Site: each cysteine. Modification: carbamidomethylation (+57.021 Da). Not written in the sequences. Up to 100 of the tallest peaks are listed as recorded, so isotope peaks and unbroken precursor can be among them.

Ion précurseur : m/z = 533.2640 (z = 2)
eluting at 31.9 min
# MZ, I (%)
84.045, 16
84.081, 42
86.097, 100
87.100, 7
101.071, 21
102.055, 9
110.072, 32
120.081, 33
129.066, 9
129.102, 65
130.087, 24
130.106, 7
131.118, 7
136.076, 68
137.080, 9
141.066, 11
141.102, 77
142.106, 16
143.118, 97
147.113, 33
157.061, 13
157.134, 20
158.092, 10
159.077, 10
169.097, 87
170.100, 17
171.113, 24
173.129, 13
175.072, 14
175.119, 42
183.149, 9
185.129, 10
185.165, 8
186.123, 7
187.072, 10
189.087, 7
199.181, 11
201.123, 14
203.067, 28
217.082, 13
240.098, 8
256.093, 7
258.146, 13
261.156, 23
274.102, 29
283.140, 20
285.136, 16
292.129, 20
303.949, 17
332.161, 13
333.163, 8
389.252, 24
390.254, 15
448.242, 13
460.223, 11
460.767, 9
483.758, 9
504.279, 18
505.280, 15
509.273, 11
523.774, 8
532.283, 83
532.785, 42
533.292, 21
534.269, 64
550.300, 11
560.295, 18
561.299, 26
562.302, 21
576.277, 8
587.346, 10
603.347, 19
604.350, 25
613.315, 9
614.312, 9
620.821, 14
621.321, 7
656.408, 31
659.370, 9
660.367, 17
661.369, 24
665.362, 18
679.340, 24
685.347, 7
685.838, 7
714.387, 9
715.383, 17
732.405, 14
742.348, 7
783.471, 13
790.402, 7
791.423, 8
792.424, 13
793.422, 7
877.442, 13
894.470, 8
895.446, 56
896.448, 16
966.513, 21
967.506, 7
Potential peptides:
#1 SDALEFQQK	0.99
PTMs: none | Elemental formula: C46H72N12O17 | Theoretical neutral mass: 1064.5138 Da | Matched intensity: 24% | Cleavages seen: 5 of 8 | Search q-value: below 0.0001 | Protein: FYVE and coiled-coil domain-containing protein 1 (Fyco1, Q8VDC1) | Location: 1114-1122 | Precursor neutral mass: 1064.513 Da
Assigned peaks: 86.097 -> immonium L/I | 129.102 -> y1-H2O | 84.081 -> immonium K-NH3 | 120.081 -> immonium F | 147.113 -> y1 | 274.102 -> b3 | 203.067 -> b2 | 130.087 -> y1-NH3 | 679.340 -> y5 | 101.071 -> immonium Q | 84.045 -> immonium E-H2O | 175.072 -> a2 | 792.424 -> y6 | 258.146 -> y2-NH3 | 550.300 -> y4 | 102.055 -> immonium E | 793.422 -> y6 iso1 | 87.100 -> immonium L/I iso1 | 256.093 -> b3-H2O | 130.106 -> y1-H2O iso1

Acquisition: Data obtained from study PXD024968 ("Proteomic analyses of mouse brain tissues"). The specimen is from Mus musculus. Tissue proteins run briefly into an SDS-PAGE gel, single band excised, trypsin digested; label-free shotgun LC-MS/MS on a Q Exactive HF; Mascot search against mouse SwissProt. Protease used: trypsin. Instrument = Q Exactive HF; fragmentation = HCD.